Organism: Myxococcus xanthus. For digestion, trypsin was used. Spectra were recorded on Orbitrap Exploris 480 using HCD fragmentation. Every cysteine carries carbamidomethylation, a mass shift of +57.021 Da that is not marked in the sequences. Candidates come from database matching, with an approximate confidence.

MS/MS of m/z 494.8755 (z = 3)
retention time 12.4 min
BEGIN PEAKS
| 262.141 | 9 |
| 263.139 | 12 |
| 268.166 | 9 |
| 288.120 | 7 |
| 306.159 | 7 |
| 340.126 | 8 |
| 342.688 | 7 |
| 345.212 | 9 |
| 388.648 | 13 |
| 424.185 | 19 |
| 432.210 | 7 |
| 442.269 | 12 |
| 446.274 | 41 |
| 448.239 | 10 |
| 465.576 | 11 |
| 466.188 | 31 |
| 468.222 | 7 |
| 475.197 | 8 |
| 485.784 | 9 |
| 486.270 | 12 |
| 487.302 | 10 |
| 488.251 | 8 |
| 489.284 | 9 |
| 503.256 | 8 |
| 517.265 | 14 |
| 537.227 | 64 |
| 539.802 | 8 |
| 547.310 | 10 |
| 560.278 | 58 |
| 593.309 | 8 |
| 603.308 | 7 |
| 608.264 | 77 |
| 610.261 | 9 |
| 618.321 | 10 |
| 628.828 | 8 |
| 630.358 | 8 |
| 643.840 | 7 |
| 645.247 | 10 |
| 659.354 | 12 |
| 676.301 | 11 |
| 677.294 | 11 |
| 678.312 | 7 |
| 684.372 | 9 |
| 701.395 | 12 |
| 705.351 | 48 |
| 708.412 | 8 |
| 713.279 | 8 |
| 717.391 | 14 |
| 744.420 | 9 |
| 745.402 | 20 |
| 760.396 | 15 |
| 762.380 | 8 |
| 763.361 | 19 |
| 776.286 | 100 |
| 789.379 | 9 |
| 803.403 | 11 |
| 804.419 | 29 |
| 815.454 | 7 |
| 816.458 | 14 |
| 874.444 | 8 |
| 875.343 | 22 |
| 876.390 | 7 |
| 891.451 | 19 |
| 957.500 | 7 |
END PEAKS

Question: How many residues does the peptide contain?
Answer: Number of residues: 12.

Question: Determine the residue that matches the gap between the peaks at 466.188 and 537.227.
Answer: It works out to 71.039, which fits alanine (A) (residue mass 71.037).

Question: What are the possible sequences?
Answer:
1. MERDEDVAACMR, firm, 99%

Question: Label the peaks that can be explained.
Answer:
mz,ion
776.286,b6
608.264,y5
537.227,y4
466.188,y3
388.648,b6 2+
306.159,y2

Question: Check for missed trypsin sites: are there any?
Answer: The peptide has 1, after R3.

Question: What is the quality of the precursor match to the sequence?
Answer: By calculation the m/z is 494.8760, which means an error of -1.0 ppm.